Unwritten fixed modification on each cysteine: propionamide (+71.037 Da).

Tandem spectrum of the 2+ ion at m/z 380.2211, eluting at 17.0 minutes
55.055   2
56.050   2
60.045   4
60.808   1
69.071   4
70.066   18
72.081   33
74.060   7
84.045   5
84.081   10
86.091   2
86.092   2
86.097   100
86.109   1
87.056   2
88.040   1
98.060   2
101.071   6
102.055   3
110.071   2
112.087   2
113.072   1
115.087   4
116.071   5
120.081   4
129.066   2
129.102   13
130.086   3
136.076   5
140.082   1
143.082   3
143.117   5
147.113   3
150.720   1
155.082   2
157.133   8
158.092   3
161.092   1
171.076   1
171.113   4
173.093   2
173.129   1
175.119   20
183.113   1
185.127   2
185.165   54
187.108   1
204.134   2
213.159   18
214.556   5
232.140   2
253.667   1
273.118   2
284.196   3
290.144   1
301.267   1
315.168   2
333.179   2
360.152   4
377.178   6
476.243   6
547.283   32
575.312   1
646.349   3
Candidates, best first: {"IVAVSDR": "99%"}
Modifications: none; Monoisotopic mass: 758.4287 Da; Precursor error: -1.3 ppm; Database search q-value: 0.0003; Precursor neutral mass: 758.428 Da
Assignments:
| m/z | ion |
|---|---|
| 86.097 | L/I immonium |
| 185.165 | a2+ |
| 72.081 | V immonium |
| 547.283 | y5+ |
| 175.119 | y1+ |
| 213.159 | b2+ |
| 476.243 | y4+ |
| 377.178 | y3+ |
| 143.117 | int VA-CO |
| 171.113 | int VA |
| 360.152 | y3-NH3+ |
| 60.045 | S immonium |
| 158.092 | y1-NH3+ |
| 646.349 | y6+ |
| 284.196 | b3+ |
| 112.087 | R-NH3 immonium |
| 273.118 | y2-NH3+ |
| 315.168 | y6-NH3++ |
| 187.108 | int VS |
| 290.144 | y2+ |
| 88.040 | D immonium |

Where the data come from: Conditions of this sample: method: Q Exactive HF. Protease used: trypsin. MS/MS fragmentation: HCD.